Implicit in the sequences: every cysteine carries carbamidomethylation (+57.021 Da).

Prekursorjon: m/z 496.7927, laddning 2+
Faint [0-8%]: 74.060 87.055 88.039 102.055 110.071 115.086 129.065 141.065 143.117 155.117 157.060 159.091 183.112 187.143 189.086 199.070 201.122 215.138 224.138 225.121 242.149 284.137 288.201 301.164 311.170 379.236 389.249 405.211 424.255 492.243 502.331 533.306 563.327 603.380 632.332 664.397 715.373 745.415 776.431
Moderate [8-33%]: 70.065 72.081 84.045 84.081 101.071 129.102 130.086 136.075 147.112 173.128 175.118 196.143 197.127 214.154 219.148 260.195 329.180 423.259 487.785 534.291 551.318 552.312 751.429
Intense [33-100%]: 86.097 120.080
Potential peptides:
1) QLSIQYLK, 0.99
PTMs: none | Mass error: +0.6 ppm | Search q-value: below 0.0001 | From protein: Uncharacterized protein (PTTT1_LOCUS23156, A0A8J9X3K1) | Taxon: Phaeodactylum tricornutum | Observed mass: 991.571 Da | Residues the ladder does not order: Q1-L2
Peak identities: 147.112 (y1) | 260.195 (y2) | 423.259 (y3) | 551.318 (y4) | 664.397 (y5) | 751.429 (y6) | 242.149 (b2) | 329.180 (b3) | 129.102 (y1-H2O) | 130.086 (y1-NH3) | 533.306 (y4-H2O) | 534.291 (y4-NH3) | 224.138 (b2-H2O) | 225.121 (b2-NH3) | 311.170 (b3-H2O) | 424.255 (b4-H2O) | 552.312 (b5-H2O) | 715.373 (b6-H2O) | 101.071 (a1) | 214.154 (a2) | 487.785 (prec-H2O++) | 173.128 (int LS-CO) | 183.112 (int LS-H2O) | 201.122 (int LS) | 405.211 (int IQY) | 492.243 (int SIQY) | 84.045 (imm. Q-NH3) | 84.081 (imm. K-NH3) | 86.097 (imm. L/I) | 136.075 (imm. Y)

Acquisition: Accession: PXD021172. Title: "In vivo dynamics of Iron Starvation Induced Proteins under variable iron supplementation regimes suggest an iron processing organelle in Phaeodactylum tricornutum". The material is from Phaeodactylum tricornutum. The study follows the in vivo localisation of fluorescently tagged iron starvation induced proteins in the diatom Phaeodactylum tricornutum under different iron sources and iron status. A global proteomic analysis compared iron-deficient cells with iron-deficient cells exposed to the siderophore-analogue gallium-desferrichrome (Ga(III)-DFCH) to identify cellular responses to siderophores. Sample conditions: material: cells. For digestion, trypsin was used. These spectra were measured on Q Exactive Plus.